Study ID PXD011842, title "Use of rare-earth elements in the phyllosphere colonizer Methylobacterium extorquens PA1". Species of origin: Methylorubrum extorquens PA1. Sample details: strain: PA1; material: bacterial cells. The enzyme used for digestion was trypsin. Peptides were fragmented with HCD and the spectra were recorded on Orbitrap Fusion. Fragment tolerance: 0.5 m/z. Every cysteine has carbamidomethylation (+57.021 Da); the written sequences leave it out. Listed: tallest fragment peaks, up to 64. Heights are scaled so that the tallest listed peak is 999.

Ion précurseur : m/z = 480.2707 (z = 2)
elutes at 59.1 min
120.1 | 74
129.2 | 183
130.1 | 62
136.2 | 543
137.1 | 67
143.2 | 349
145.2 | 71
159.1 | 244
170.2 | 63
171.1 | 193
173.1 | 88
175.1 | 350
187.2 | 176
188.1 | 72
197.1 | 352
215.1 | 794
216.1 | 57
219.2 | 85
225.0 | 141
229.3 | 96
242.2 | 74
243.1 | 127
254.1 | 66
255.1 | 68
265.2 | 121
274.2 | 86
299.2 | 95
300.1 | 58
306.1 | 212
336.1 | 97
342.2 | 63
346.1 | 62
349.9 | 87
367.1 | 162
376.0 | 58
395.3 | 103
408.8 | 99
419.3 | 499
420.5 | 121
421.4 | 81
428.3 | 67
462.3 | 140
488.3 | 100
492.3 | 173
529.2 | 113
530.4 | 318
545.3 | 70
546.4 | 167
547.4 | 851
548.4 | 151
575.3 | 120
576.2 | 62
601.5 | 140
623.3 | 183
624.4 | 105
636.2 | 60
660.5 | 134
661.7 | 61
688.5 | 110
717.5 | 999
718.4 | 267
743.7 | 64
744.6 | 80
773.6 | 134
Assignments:
175.1  y1
215.1  a2
243.1  b2
274.2  y4^2+
306.1  y2
395.3  b4-18
419.3  y3
547.4  y4
548.4  y4 iso1
660.5  y5
661.7  y5 iso1
717.5  y6
718.4  y6 iso1
Proposed peptide: EIGLQLMR
Confidence: very high
Bond coverage: 6 of 7; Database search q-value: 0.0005; Order not shown by the fragments: E1-I2